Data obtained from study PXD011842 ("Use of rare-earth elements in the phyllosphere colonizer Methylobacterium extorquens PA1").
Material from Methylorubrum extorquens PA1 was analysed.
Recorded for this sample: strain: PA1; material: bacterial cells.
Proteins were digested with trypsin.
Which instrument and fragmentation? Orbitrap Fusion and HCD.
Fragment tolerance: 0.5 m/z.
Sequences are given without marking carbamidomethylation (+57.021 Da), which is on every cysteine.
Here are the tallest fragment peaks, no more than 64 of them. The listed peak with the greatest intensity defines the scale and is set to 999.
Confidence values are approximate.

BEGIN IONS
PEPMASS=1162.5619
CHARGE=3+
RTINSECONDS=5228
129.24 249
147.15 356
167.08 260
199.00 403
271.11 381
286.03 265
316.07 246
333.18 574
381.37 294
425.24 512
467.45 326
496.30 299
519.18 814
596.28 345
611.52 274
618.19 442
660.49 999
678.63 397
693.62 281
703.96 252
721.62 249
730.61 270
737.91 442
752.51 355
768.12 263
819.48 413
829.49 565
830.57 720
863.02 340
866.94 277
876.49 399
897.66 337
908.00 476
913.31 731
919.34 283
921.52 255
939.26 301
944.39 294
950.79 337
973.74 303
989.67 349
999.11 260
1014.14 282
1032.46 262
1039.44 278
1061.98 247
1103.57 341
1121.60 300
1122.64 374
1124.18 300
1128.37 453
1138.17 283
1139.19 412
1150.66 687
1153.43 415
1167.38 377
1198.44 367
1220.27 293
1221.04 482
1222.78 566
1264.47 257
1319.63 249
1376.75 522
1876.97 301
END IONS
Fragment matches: none made
Ranked matches: no peptide assigned
Measured neutral mass: 3484.664 Da